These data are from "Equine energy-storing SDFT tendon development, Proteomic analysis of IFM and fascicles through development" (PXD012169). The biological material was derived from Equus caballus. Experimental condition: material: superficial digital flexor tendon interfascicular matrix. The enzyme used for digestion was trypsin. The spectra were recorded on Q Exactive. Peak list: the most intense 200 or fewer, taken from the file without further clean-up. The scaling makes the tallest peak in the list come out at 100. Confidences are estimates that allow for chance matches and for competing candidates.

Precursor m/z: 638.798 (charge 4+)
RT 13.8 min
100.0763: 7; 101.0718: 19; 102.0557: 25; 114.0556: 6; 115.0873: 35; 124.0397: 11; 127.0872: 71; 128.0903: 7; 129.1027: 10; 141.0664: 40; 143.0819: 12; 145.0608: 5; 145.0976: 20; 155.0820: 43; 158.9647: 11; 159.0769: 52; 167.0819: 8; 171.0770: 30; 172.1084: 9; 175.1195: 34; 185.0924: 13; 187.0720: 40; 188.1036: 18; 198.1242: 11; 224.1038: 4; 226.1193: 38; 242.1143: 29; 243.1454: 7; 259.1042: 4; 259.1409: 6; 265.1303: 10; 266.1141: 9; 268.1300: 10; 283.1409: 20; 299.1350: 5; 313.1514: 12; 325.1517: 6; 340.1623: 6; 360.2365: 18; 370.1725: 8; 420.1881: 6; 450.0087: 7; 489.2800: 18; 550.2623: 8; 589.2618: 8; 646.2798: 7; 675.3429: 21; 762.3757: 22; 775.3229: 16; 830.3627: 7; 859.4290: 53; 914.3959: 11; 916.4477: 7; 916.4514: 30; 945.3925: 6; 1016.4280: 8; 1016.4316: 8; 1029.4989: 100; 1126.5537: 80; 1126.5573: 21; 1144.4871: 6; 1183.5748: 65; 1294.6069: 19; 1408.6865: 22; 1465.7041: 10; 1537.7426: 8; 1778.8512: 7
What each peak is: no ion series assigned
Best candidate: no peptide assigned
Precursor neutral mass: 2551.163 Da